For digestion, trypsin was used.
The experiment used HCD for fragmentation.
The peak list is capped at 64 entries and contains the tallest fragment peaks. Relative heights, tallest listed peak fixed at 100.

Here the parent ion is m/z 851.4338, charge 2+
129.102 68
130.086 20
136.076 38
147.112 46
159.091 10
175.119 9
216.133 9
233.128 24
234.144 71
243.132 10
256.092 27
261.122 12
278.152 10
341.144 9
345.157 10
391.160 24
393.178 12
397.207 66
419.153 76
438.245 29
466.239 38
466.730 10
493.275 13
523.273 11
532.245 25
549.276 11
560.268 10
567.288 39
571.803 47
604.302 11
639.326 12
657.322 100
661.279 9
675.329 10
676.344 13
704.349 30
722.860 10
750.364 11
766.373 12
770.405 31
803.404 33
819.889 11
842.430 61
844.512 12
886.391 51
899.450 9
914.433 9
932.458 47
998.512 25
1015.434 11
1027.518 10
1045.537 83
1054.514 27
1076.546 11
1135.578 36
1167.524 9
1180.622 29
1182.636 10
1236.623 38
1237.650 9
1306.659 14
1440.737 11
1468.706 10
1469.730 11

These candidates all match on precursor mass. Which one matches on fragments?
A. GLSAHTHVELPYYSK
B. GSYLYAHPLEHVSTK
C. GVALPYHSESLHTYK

Answer: A
The b and y ions that match come to 22 for A, 1 for B and 1 for C.

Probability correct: 99%
Fragment annotation:
y1-H2O: 129.10
y1-NH3: 130.09
Y immonium: 136.08
y1: 147.11
y2-H2O: 216.13
PY-CO internal: 233.13
y2: 234.14
EL internal: 243.13
PY internal: 261.12
y3: 397.21
a5: 438.25
b5: 466.24
b9^2: 466.73
b10^2: 523.27
b6-H2O: 549.28
y4: 560.27
b6: 567.29
b11^2: 571.80
y5: 657.32
b7: 704.35
y12^2: 722.86
y13^2: 766.37
y6: 770.41
b8: 803.40
precursor-H2O^2: 842.43
y7: 899.45
b9-H2O: 914.43
b9: 932.46
y8: 998.51
b10-H2O: 1027.52
b10: 1045.54
y9: 1135.58
y10: 1236.62
b13: 1468.71